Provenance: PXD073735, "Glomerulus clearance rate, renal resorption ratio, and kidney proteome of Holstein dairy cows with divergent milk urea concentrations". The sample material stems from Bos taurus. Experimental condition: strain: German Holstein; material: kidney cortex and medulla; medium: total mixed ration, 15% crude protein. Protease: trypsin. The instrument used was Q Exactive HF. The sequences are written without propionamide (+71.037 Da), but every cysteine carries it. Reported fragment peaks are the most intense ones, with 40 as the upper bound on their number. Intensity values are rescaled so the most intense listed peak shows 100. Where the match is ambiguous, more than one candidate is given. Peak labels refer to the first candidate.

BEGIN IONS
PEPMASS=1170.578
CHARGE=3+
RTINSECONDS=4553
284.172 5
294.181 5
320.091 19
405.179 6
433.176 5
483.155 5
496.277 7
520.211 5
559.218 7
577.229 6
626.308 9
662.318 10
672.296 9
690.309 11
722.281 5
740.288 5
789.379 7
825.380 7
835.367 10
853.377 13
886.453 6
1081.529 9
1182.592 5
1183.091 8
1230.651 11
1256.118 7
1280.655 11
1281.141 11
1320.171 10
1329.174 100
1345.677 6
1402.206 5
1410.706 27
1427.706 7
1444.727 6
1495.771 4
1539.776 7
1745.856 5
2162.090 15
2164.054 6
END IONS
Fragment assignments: 284.17 y2, 294.18 int. PPV, 320.09 b3, 405.18 a4, 433.18 b4, 496.28 int. PPVTT, 520.21 b5, 559.22 b6-H2O, 577.23 b6, 662.32 a7, 672.30 b7-H2O, 690.31 b7, 789.38 b8-CH4SO, 825.38 a8, 835.37 b8-H2O, 853.38 b8, 1081.53 y19^2, 1182.59 y21^2, 1183.09 y21^2 iso1, 1230.65 y10, 1280.66 y23^2, 1320.17 y24-H2O^2, 1329.17 y24^2, 1345.68 y11, 1402.21 y25-NH3^2, 1410.71 y25^2, 1427.71 b14-H2O, 1444.73 y12, 1495.77 y27^2, 1745.86 y15, 2162.09 y19
First choice: GM[Oxidation]DLSGIYPPVTTPFTATAEVDYGKLEENLHK, probability 90%
Theoretical neutral mass: 3508.7072 Da; Explained intensity: 86%; Cleavages seen: 14 of 31; Organism: Bos taurus; Order not fixed by the main ion series: G1-D3, P10-V11, P14-A17, T18-E20, Y23-L30, H31-K32